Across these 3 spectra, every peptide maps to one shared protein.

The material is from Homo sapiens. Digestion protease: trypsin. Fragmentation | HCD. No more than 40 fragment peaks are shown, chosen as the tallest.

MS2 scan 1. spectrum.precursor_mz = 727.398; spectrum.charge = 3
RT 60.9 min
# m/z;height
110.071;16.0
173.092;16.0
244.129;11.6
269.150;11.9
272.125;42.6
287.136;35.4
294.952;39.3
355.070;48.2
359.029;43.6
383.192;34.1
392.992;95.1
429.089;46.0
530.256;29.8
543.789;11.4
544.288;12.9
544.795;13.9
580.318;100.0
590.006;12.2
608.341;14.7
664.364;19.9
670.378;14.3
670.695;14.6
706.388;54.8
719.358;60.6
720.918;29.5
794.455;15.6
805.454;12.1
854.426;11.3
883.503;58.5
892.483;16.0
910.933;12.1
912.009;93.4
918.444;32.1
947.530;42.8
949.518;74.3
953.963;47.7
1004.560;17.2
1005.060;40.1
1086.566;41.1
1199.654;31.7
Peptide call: ATNAGPLDKILHGSVGYLTPR [firm]
Fragment annotation: 110.071: H immonium | 173.092: b2 | 244.129: int. DK | 287.136: b3 | 383.192: int. GPLD | 543.789: y10²⁺ | 544.288: y10²⁺ isotope | 544.795: y10²⁺ 2nd isotope | 706.388: y6 | 720.918: y13²⁺ | 805.454: y7 | 883.503: y16²⁺ | 892.483: y8 | 912.009: y17²⁺ | 947.530: y18²⁺ | 949.518: y9 | 1004.560: y19²⁺ | 1005.060: y19²⁺ isotope | 1086.566: y10 | 1199.654: y11

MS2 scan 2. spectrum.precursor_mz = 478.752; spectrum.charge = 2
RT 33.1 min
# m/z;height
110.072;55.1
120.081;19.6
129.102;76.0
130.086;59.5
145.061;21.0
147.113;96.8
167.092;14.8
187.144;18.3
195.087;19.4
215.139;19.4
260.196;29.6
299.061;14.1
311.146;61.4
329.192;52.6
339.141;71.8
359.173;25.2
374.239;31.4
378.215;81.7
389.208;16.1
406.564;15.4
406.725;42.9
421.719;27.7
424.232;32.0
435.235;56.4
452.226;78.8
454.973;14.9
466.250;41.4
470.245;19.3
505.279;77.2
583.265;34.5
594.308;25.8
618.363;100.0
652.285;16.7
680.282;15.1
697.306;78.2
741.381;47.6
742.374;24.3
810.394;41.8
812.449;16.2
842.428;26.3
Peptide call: SGGHLMNLK [firm]
Fragment annotation: 110.072: H immonium | 129.102: y1-H2O | 130.086: y1-NH3 | 145.061: b2 | 147.113: y1 | 167.092: int. GH-CO | 195.087: int. GH | 260.196: y2 | 311.146: a4 | 339.141: b4 | 359.173: int. LMN | 374.239: y3 | 378.215: y6²⁺ | 406.725: y7²⁺ | 424.232: a5 | 435.235: y8²⁺ | 452.226: b5 | 505.279: y4 | 583.265: b6 | 618.363: y5 | 680.282: b7-NH3 | 697.306: b7 | 810.394: b8 | 812.449: y7
Likely also present: ITFQHPGR (2+), giving 215.139: b2 | 329.192: y3 | 466.250: y4 | 594.308: y5 | 741.381: y6 | 842.428: y7

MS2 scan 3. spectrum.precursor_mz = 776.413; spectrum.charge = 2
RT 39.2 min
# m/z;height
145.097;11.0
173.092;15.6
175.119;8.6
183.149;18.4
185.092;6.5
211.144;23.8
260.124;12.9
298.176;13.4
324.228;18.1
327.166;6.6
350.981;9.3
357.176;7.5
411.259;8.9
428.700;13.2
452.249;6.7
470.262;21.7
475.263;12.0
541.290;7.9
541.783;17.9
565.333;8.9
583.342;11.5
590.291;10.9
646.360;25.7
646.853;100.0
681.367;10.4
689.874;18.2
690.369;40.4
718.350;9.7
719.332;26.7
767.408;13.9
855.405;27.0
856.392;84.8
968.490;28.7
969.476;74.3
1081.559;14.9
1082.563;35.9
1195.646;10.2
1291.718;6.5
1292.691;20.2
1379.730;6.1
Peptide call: TASPIILHEN[+0.9840]NVSR [good]
Fragment annotation: 145.097: a2 | 173.092: b2 | 175.119: y1 | 183.149: int. PI-CO | 185.092: int. SP | 211.144: int. PI | 260.124: b3 | 298.176: int. SPI | 324.228: int. PII | 357.176: b4 | 411.259: int. SPII | 428.700: y7²⁺ | 452.249: b5-H2O | 470.262: b5 | 475.263: y4 | 541.783: y9²⁺ | 565.333: b6-H2O | 583.342: b6 | 590.291: y5 | 646.853: y11²⁺ | 681.367: y12-H2O²⁺ | 690.369: y12²⁺ | 719.332: y6 | 767.408: prec-H2O²⁺ | 856.392: y7 | 969.476: y8 | 1082.563: y9 | 1195.646: y10 | 1292.691: y11 | 1379.730: y12

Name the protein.
Mediator of RNA polymerase II transcription subunit 1 (MED1, Q15648).